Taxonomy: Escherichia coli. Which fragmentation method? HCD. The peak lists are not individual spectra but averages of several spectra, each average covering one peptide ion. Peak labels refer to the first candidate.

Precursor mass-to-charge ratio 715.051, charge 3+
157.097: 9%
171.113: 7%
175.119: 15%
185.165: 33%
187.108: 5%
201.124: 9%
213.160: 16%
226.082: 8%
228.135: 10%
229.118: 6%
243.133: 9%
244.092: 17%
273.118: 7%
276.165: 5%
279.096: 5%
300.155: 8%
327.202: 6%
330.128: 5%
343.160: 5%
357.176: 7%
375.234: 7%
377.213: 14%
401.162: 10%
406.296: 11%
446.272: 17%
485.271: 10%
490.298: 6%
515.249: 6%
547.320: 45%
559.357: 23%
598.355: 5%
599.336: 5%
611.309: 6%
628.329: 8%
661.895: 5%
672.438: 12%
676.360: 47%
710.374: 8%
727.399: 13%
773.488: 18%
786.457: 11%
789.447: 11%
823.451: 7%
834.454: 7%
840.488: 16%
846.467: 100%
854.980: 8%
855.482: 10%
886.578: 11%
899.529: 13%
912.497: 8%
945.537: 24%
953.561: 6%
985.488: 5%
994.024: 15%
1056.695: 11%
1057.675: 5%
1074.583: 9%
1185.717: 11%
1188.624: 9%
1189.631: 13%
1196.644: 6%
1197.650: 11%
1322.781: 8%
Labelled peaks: 846.467 -> y16-NH3++; 559.357 -> y5; 773.488 -> y7; 446.272 -> y4; 994.024 -> y18++; 175.119 -> y1; 672.438 -> y6; 886.578 -> y8; 1185.717 -> y11; 855.482 -> y16++ isotope; 157.097 -> b2; 912.497 -> y17++; 300.155 -> internal-EAV; 854.980 -> y16++; 1322.781 -> y12; 375.234 -> y3; 661.895 -> y12++
Candidates, best first:
1) GVYDGSEIHEAVLTLLAISR, probability 99%
Mods: none; Monoisotopic mass: 2142.1321 Da; Explained intensity: 36%; Bond coverage: 12 of 19; Protein match: Glyoxalase ElbB (elbB, P0ABU5); Residues: 12-31; Species: Escherichia coli; Order taken from the database: G1-V2, G5-I8, E10-V12, I18-S19